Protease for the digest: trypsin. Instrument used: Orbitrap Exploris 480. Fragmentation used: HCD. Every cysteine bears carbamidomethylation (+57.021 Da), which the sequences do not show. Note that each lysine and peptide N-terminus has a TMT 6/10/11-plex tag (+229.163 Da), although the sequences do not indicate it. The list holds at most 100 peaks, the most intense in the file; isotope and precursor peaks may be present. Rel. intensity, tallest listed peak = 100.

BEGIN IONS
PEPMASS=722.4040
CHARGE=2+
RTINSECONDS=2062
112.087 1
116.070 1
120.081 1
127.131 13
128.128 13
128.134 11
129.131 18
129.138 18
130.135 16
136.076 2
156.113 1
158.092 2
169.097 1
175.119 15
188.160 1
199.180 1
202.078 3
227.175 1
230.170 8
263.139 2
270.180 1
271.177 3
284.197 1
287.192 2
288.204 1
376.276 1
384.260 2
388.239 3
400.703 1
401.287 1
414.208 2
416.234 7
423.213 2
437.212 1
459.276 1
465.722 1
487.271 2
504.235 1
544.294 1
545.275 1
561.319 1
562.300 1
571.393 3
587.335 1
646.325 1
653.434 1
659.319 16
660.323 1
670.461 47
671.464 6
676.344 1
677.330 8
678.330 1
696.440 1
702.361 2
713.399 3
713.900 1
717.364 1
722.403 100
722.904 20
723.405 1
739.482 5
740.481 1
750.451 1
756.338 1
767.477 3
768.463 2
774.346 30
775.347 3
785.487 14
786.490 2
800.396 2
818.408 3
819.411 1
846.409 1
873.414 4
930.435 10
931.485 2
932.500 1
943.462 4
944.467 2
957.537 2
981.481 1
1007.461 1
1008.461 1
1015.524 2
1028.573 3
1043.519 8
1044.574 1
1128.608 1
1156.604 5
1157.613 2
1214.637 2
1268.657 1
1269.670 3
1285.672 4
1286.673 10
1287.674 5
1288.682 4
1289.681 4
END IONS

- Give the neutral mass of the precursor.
  1442.793 Da = 2 × (m/z − 1.00728).

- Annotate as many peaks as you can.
  imm R-NH3: 112.087
reporter ion: 127.131
reporter ion: 128.128
reporter ion: 128.134
reporter ion: 129.131
reporter ion: 129.138
reporter ion: 130.135
y1-NH3: 158.092
y1: 175.119
internal LL-CO: 199.180
internal LL: 227.175
intact tag: 230.170
internal VGL: 270.180
y2-NH3: 271.177
internal GLL: 284.197
b1: 287.192
y2: 288.204
y3-NH3: 384.260
a2: 388.239
y3: 401.287
b2: 416.234
a3: 459.276
b3: 487.271
b4: 544.294
y5: 571.393
y6-NH3: 653.434
b5: 659.319
b5 13C: 660.323
y6: 670.461
y6 13C: 671.464
prec-H2O 2+: 713.399
prec-H2O 2+ 13C: 713.900
prec 2+: 722.403
prec 2+ 13C: 722.904
prec 2+ 13C2: 723.405
b6-H2O: 756.338
y7-NH3: 768.463
b6: 774.346
b6 13C: 775.347
y7: 785.487
y7 13C: 786.490
b7: 873.414
b8: 930.435
y9: 957.537
a9: 1015.524
y10: 1028.573
b9: 1043.519
a10: 1128.608
b10: 1156.604
b10 13C: 1157.613

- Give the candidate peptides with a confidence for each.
  #1 GEAGDN[Deamidated]VGLLLR (confidence 99%)

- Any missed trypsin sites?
  Zero missed sites.

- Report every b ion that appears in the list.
  b1, b2, b3, b4, b5, b6, b7, b8, b9 and b10.